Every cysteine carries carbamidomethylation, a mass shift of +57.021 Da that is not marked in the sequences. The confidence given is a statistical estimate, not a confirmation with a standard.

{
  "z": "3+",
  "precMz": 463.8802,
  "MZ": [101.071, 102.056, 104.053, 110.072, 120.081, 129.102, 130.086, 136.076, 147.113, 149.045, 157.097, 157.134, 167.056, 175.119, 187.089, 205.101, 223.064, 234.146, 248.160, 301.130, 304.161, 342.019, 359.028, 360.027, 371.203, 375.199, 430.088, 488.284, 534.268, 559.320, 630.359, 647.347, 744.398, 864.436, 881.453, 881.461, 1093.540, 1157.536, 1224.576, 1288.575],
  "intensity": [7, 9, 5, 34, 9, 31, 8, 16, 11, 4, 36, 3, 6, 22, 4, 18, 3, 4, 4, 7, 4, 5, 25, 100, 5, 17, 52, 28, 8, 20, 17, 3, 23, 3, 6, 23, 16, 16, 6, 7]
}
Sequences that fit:
  TMM[Oxidation]EHNAALAER | 0.90
  TM[Oxidation]MEHNAALAER | 0.10
Same sequence; the site is what is uncertain.
Formula: C55H92N18O20S2
Calculated monoisotopic mass: 1388.6177 Da
Explained intensity: 43%
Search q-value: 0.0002
Precursor neutral mass: 1388.619 Da
Order not shown by the fragments: M3-E4
Labelled peaks under the best match: 175.119 is y1, 304.161 is y2, 375.199 is y3, 488.284 is y4, 559.320 is y5, 630.359 is y6, 744.398 is y7, 881.461 is y8, 1157.536 is y10, 1288.575 is y11, 864.436 is y8-NH3, 1093.540 is y10-CH4SO, 1224.576 is y11-CH4SO, 205.101 is a2, 102.056 is imm. E, 104.053 is imm. M, 110.072 is imm. H

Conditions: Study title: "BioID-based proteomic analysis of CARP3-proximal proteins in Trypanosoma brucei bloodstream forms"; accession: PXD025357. Sample source (organism): Trypanosoma brucei. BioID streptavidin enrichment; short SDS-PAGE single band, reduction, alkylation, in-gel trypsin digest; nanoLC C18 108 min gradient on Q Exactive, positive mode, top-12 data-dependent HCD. Experimental condition: material: cells; time: bloodstream form. Digestion protease: trypsin. The mass spectrometer was Q Exactive. Peaks come from MaxQuant's processed lists, in which most multiply charged fragments are given as 1+.